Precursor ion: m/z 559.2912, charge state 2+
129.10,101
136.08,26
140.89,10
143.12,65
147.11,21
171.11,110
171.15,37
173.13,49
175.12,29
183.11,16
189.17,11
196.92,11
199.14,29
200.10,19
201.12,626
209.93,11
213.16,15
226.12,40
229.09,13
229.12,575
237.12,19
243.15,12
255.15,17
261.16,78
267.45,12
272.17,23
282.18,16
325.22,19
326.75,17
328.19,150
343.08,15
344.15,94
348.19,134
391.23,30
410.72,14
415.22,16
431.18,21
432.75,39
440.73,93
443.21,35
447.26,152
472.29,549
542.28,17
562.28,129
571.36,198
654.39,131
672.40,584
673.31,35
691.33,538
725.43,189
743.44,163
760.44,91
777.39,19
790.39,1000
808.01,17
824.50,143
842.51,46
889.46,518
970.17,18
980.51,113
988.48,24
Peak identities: 147.11 is y1+, 261.16 is y2+, 348.19 is y3+, 447.26 is y4+, 562.28 is y5+, 691.33 is y6+, 790.39 is y7+, 889.46 is y8+, 229.12 is b2+, 328.19 is b3+, 129.10 is y1-H2O+, 243.15 is y2-H2O+, 673.31 is y6-H2O+, 201.12 is a2+, 171.15 is int. VV-CO, 199.14 is int. VV, 213.16 is int. LV, 344.15 is int. VED, 431.18 is int. EDVS, 443.21 is int. VVED
Best candidate: DLVVEDVSNK [0.99]
PTMs: none; Molecular formula: C47H80N12O19; Precursor error: +1.4 ppm; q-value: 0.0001; Observed mass: 1116.568 Da

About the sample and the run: The sample originates from Arabidopsis thaliana. Conditions of this sample: strain: Col-0; extract: anti-YFP co-immunoprecipitate. Proteins were digested with trypsin. The mass spectrometer was Q Exactive. Note that fragments of known charge are reported as if singly charged.